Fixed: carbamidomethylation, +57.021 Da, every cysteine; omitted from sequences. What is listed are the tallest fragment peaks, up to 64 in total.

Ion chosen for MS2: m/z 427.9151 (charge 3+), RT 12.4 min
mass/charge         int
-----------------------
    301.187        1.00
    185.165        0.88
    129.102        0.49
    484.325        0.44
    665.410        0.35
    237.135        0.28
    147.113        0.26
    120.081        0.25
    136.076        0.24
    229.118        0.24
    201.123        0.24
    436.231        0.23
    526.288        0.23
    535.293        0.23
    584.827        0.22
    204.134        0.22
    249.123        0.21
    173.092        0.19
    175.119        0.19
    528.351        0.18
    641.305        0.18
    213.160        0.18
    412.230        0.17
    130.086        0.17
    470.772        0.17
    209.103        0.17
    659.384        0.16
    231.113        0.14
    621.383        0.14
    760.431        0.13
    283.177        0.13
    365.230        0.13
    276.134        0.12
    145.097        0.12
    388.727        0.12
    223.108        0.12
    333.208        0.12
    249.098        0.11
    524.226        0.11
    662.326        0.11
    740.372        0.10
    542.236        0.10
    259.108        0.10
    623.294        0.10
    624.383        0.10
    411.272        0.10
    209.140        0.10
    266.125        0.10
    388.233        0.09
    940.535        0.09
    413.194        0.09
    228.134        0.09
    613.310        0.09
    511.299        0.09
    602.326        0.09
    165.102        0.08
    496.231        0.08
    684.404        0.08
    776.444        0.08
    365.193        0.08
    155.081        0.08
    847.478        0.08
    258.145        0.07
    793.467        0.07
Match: IVEFQHVKPGK, firm
Elemental formula: C60H96N16O15 | Calculated mass: 1280.7241 Da | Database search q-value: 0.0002
Annotation:
* 120.081 = immonium F
* 129.102 = y1-H2O
* 130.086 = y1-NH3
* 147.113 = y1
* 155.081 = PG internal
* 185.165 = a2
* 201.123 = VE-CO internal
* 204.134 = y2
* 209.140 = HV-CO internal
* 213.160 = b2
* 229.118 = VE internal
* 237.135 = HV internal
* 266.125 = QH internal
* 276.134 = FQ internal
* 283.177 = y3-H2O
* 301.187 = y3
* 333.208 = y6^2+
* 365.193 = QHV internal
* 365.230 = HVK internal
* 388.727 = y7-NH3^2+
* 411.272 = y4-H2O
* 413.194 = FQH internal
* 470.772 = y8^2+
* 526.288 = y9-H2O^2+
* 528.351 = y5
* 535.293 = y9^2+
* 542.236 = EFQH internal
* 584.827 = y10^2+
* 665.410 = y6
* 776.444 = y7-NH3
* 793.467 = y7
* 940.535 = y8
Probable co-eluting peptide: HALNPEHPVLR/3 at m/z 428.24, with y1 175.119, b2 209.103, b4 436.231, y4 484.325, y5 621.383, b6 662.326, y7 847.478

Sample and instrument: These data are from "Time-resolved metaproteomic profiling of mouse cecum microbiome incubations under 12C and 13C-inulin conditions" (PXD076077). Protease for the digest: trypsin. The measurements used Orbitrap Fusion as the mass spectrometer and HCD for fragmentation.